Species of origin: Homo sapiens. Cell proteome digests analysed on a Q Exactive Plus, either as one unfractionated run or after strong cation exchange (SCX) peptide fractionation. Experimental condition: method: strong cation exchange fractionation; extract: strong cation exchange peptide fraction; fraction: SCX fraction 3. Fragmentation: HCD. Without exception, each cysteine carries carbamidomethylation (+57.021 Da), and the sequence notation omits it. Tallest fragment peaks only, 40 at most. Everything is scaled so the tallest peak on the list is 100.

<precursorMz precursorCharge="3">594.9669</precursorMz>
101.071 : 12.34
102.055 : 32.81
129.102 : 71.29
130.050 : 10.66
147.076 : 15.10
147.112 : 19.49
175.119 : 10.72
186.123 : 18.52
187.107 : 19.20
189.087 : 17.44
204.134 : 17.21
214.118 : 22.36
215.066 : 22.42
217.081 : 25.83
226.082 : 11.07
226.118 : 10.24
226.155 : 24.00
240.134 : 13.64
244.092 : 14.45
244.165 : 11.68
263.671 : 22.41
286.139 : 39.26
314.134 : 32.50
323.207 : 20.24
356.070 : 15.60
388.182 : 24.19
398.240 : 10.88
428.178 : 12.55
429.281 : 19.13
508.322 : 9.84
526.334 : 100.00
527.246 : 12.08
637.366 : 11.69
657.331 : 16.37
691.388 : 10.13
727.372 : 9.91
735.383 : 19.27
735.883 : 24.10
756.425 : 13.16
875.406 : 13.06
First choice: (+42.01)-GDVNVEKNETEPPKGK (99%)
Mods: acetylation on the N-terminus
Formula: C75H123N21O29
From protein: Ribosome quality control complex subunit NEMF (NEMF, O60524)
Protein positions: 426-441
Precursor neutral mass: 1781.879 Da
Order not fixed by the main ion series: G1-D2, E6-E9, T10-E11, P13-K14
Peak assignments:
- imm. E, 102.055
- y1-H2O, 129.102
- y1, 147.112
- y2-H2O, 186.123
- y2-NH3, 187.107
- y2, 204.134
- internal VN, 214.118
- b2, 215.066
- internal NE-H2O, 226.082
- internal PK, 226.155
- internal NE, 244.092
- y5²⁺, 263.671
- a3, 286.139
- b3, 314.134
- internal PPK, 323.207
- b4, 428.178
- y4, 429.281
- y5, 526.334
- b5, 527.246
- y6-H2O, 637.366
- y13²⁺, 735.383
- y13²⁺ isotope, 735.883
- y7, 756.425